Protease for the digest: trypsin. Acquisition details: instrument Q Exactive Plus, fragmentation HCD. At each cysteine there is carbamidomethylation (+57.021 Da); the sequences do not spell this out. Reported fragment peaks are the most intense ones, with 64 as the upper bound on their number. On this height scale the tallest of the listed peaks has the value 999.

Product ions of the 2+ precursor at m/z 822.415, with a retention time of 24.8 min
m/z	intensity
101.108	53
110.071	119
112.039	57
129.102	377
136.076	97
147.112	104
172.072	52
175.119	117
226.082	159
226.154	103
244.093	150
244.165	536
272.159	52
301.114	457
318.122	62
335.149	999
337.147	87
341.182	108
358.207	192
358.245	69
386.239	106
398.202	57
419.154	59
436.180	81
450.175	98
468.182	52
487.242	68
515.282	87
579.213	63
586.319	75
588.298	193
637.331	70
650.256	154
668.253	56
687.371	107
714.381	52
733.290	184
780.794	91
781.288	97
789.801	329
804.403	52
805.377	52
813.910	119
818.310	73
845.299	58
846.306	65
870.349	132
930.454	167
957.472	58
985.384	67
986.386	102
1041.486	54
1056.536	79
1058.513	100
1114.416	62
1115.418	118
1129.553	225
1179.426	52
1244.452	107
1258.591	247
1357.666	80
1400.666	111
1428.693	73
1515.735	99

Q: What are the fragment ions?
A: 147.112 [y1 +K]; 244.165 [y2 +P]; 358.207 [y3 +N]; 487.242 [y4 +E]; 588.298 [y5 +T]; 687.371 [y6 +V]; 930.454 [y8 +NE]; 1058.513 [y9 +Q]; 1129.553 [y10 +A]; 1258.591 [y11 +E]; 1357.666 [y12 +V]; 1428.693 [y13 +A]; 1515.735 [y14 +S]; 386.239 [b4]; 515.282 [b5 +E]; 586.319 [b6 +A]; 714.381 [b7 +Q]; 957.472 [b9 +NE]; 1056.536 [b10 +V]; 1400.666 [b13 +TEN]; 129.102 [y1-H2O]; 226.154 [y2-H2O]; 341.182 [y3-NH3]; 1041.486 [y9-NH3]; 101.108 [a1]; 358.245 [a4]; 813.910 [p-NH3++]

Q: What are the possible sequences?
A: KSAVEAQNEVTENPK (confidence 99%)

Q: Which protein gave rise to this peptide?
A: Leucine-rich repeat flightless-interacting protein 1 (LRRFIP1, Q32MZ4), residues 617 to 631.

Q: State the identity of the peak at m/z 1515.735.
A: The annotation at m/z 1515.735 is y14, which stands for the last 14 residues (SAVEAQNEVTENPK), charge 1+.